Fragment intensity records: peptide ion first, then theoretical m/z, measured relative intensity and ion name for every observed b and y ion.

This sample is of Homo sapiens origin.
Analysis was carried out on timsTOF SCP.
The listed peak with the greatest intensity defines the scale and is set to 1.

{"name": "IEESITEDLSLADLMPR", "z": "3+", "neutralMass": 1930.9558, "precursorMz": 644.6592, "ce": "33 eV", "mz_array": [372.177, 403.212, 516.296, 631.323, 673.340, 702.360, 815.444, 845.422, 902.476, 917.410], "intensity_array": [0.83, 1.00, 0.41, 0.35, 0.24, 0.41, 0.27, 0.15, 0.45, 0.38], "annotation": ["b_3", "y_3", "y_4", "y_5", "b_6", "y_6", "y_7", "y_15^2", "y_8", "b_8"]}

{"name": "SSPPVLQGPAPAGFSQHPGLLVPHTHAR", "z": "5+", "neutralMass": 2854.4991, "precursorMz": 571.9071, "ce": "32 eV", "mz_array": [311.164, 359.691, 369.177, 383.215, 409.225, 468.245, 484.263, 522.309, 581.329, 599.346, 621.322, 667.876, 709.388, 718.374, 766.409, 817.443, 863.462, 877.466, 878.444, 912.984, 930.527, 934.499, 961.511, 1043.611, 1100.632, 1197.685], "intensity_array": [0.15, 0.79, 0.25, 0.24, 0.43, 0.29, 0.78, 0.13, 0.30, 0.73, 0.22, 0.34, 0.29, 1.00, 0.20, 0.22, 0.20, 0.30, 0.30, 0.69, 0.27, 0.21, 0.32, 0.25, 0.17, 0.06], "annotation": ["y_5^2", "y_6^2", "b_4", "y_3", "y_7^2", "b_5", "y_4", "y_9^2", "b_6", "y_11^2", "y_5", "y_12^2", "b_7", "y_6", "b_8", "y_7", "b_9", "y_16^2", "b_18^2", "y_17^2", "y_8", "b_10", "y_18^2", "y_9", "y_10", "y_11"]}

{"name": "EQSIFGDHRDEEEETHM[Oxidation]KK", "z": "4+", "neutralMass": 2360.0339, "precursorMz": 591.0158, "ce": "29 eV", "mz_array": [395.200, 422.243, 459.721, 524.242, 559.302, 588.764, 660.350, 789.392, 850.371, 952.416], "intensity_array": [0.63, 1.00, 0.56, 0.66, 0.16, 0.05, 0.30, 0.45, 0.33, 0.57], "annotation": ["y_6^2", "y_3", "y_7^2", "y_8^2", "y_4", "y_9^2", "y_5", "y_6", "y_13^2", "y_15^2"]}

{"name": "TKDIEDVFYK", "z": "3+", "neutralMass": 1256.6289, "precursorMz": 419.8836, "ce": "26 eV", "mz_array": [310.176, 345.177, 457.237, 457.245, 458.261, 556.313, 578.798, 587.304, 671.340, 702.330], "intensity_array": [0.91, 0.62, 1.00, 0.93, 0.42, 0.44, 0.40, 0.50, 0.56, 0.52], "annotation": ["y_2", "b_3", "y_7^2", "y_3", "b_4", "y_4", "y_9^2", "b_5", "y_5", "b_6"]}

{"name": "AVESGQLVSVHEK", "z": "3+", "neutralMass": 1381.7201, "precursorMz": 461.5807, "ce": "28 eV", "mz_array": [387.187, 413.214, 444.209, 470.267, 498.777, 512.283, 554.293, 572.267, 599.315, 656.349, 698.383, 811.467, 871.452, 939.526, 996.547, 1083.579, 1212.622], "intensity_array": [0.36, 0.66, 0.22, 0.40, 0.49, 0.34, 0.24, 0.61, 1.00, 0.19, 0.59, 0.36, 0.36, 0.37, 0.18, 0.37, 0.17], "annotation": ["b_4", "y_3", "b_5", "y_8^2", "y_9^2", "y_4", "b_11^2", "b_6", "y_5", "y_12^2", "y_6", "y_7", "b_9", "y_8", "y_9", "y_10", "y_11"]}

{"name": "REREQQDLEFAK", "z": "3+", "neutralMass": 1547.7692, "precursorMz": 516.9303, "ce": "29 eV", "mz_array": [286.151, 442.252, 471.723, 528.265, 554.269, 592.786, 607.345, 666.321, 701.839], "intensity_array": [0.67, 0.68, 0.92, 0.97, 0.44, 1.00, 0.80, 0.54, 0.52], "annotation": ["b_2", "b_3", "b_7^2", "b_8^2", "y_9^2", "b_9^2", "y_5", "b_10^2", "b_11^2"]}

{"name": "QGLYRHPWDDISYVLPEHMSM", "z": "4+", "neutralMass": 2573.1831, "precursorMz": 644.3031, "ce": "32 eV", "mz_array": [237.090, 299.171, 505.190, 634.794, 731.285, 734.852, 755.395, 844.369, 852.448, 865.918, 922.460], "intensity_array": [0.67, 0.71, 0.89, 0.72, 1.00, 0.79, 0.38, 0.52, 0.34, 0.85, 0.75], "annotation": ["y_2", "b_3", "y_4", "b_10^2", "y_6", "b_12^2", "b_6", "y_7", "b_7", "b_14^2", "b_15^2"]}

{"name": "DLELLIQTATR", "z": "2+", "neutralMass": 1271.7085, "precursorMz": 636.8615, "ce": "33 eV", "mz_array": [229.118, 347.204, 358.161, 448.251, 471.245, 576.310, 584.329, 689.394, 697.413, 802.478, 825.472, 915.562, 926.519, 1044.605], "intensity_array": [0.38, 0.58, 1.00, 0.19, 0.84, 0.59, 0.29, 0.56, 0.31, 0.31, 0.25, 0.25, 0.26, 0.10], "annotation": ["b_2", "y_3", "b_3", "y_4", "b_4", "y_5", "b_5", "y_6", "b_6", "y_7", "b_7", "y_8", "b_8", "y_9"]}

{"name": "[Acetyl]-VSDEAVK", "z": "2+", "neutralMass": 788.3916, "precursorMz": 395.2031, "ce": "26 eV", "mz_array": [317.218, 344.145, 446.261, 544.225, 561.288, 648.320], "intensity_array": [0.47, 0.05, 0.40, 0.12, 1.00, 0.13], "annotation": ["y_3", "b_3", "y_4", "b_5", "y_5", "y_6"]}

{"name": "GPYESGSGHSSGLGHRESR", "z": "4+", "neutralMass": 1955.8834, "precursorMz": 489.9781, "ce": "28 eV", "mz_array": [262.151, 318.145, 499.760, 543.276, 611.805, 640.316, 683.832, 684.354, 712.343, 755.859, 820.380, 1085.545], "intensity_array": [0.38, 0.52, 0.29, 0.14, 0.85, 0.80, 1.00, 0.51, 0.40, 0.78, 0.45, 0.28], "annotation": ["y_2", "b_3", "y_9^2", "y_10^2", "y_11^2", "y_12^2", "y_13^2", "y_5", "y_14^2", "y_15^2", "y_16^2", "y_10"]}

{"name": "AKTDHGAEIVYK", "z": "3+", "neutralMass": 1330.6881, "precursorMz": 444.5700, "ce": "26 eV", "mz_array": [277.140, 305.651, 310.176, 341.169, 405.691, 409.245, 416.214, 458.748, 462.233, 511.767, 516.261, 522.329, 553.273, 566.785, 593.299, 610.294, 630.833, 651.371, 681.331, 722.408, 779.430, 810.374, 916.489, 923.458, 1022.527], "intensity_array": [0.32, 0.36, 0.61, 0.26, 0.35, 0.46, 0.18, 0.40, 0.31, 0.27, 0.24, 0.45, 0.26, 1.00, 0.35, 0.11, 0.55, 0.32, 0.24, 0.19, 0.27, 0.21, 0.20, 0.30, 0.14], "annotation": ["b_5^2", "b_6^2", "y_2", "b_7^2", "b_8^2", "y_3", "b_4", "y_8^2", "b_9^2", "b_10^2", "y_9^2", "y_4", "b_5", "y_10^2", "b_11^2", "b_6", "y_11^2", "y_5", "b_7", "y_6", "y_7", "b_8", "y_8", "b_9", "b_10"]}